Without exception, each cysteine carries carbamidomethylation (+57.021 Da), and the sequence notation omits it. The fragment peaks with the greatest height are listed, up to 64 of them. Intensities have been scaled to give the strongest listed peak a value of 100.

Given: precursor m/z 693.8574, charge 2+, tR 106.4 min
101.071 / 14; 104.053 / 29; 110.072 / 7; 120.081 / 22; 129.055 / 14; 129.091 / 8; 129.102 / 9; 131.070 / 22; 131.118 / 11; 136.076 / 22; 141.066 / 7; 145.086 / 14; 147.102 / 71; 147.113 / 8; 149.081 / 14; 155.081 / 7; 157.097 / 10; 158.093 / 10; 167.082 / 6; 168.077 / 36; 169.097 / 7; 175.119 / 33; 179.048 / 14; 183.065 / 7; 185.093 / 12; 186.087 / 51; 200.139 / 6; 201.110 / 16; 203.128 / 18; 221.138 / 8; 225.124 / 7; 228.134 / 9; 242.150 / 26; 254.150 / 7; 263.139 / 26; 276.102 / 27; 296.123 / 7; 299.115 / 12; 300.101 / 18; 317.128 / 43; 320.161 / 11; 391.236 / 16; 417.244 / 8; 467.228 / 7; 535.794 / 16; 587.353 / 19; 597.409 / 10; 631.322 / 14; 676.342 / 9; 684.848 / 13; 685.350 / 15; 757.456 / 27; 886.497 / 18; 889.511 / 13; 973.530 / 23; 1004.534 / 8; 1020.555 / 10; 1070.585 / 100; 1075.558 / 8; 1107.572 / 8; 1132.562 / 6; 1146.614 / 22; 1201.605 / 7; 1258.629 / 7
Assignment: QGMPSEGLGLLER
Confidence: 0.99
Molecular formula: C58H99N17O20S; Calculated mass: 1385.6973 Da; Precursor mass error: +2.1 ppm; Intensity explained: 48%; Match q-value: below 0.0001; Order not shown by the fragments: Q1-G2, G7-L8, G9-L10, L11-E12
Interpreted peaks: y1 +R 175.119, y3 +LE 417.244, y5 +GL 587.353, y7 +GL 757.456, y8 +E 886.497, y9 +S 973.530, y10 +P 1070.585, y10(2+) 535.794, b2 +QG 186.087, b3 +M 317.128, b2-18 168.077, b3-18 299.115, b3-17 300.101, a1 101.071, a2 158.093, prec-18(2+) 684.848, internal PS-28 157.097, internal PS-18 167.082, internal PS 185.093, internal GLG 228.134, imm M 104.053, prec-18(2+) iso1 685.350
Likely interfering peptide: IQAADYEPLLVR, 2+, precursor 694.38. Ions: b2 242.150, y5 597.409, y7 889.511, y8 1004.534, y10 1146.614

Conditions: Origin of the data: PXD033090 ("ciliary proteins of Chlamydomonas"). The sample comes from Chlamydomonas reinhardtii. Recorded for this sample: strain: 21gr (CC-1690, mt+); genotype: wild type; material: cilia. Cleaved with trypsin. Data were collected with HCD fragmentation on Q Exactive HF.